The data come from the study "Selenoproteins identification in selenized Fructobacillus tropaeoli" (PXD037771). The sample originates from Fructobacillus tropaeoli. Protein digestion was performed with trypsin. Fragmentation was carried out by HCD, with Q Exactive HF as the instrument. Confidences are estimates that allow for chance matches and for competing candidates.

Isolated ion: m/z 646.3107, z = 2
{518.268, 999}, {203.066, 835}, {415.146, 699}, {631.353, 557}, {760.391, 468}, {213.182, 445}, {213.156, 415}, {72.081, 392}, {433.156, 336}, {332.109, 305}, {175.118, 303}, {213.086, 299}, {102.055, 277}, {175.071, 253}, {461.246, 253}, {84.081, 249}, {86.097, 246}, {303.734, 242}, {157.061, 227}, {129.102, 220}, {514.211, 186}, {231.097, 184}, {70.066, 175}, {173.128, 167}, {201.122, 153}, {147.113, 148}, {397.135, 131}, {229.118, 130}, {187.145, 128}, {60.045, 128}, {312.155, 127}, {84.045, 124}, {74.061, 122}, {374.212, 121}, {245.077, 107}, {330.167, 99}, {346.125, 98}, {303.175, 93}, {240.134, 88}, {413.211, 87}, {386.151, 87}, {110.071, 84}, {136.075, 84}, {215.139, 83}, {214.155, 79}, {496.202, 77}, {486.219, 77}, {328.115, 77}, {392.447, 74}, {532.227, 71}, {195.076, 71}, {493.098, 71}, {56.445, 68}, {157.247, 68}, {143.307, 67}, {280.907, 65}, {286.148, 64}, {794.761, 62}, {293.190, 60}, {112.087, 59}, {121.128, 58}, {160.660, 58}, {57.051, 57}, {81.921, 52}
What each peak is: 175.12 = y1, 303.18 = y2, 374.21 = y3, 461.25 = y4, 518.27 = y5, 631.35 = y6, 760.39 = y7, 203.07 = b2, 332.11 = b3, 433.16 = b4, 532.23 = b5, 286.15 = y2-NH3, 415.15 = b4-H2O, 514.21 = b5-H2O, 60.05 = a1, 175.07 = a2, 173.13 = internal TV-CO, 201.12 = internal TV, 213.09 = internal ET-H2O, 229.12 = internal VE, 231.10 = internal ET, 245.08 = internal DE, 312.16 = internal ETV-H2O, 328.12 = internal DET-H2O, 330.17 = internal ETV, 346.13 = internal DET, 72.08 = V immonium, 74.06 = T immonium, 84.05 = E-H2O immonium, 86.10 = L/I immonium, 102.06 = E immonium, 112.09 = R-NH3 immonium
Proposed peptide: SDETVELGSAQR
Reliability: 0.99
Chemical formula: C51H86N16O23
Mass error: +1.3 ppm
Matched intensity: 68%
Backbone bonds with an ion: 10 of 11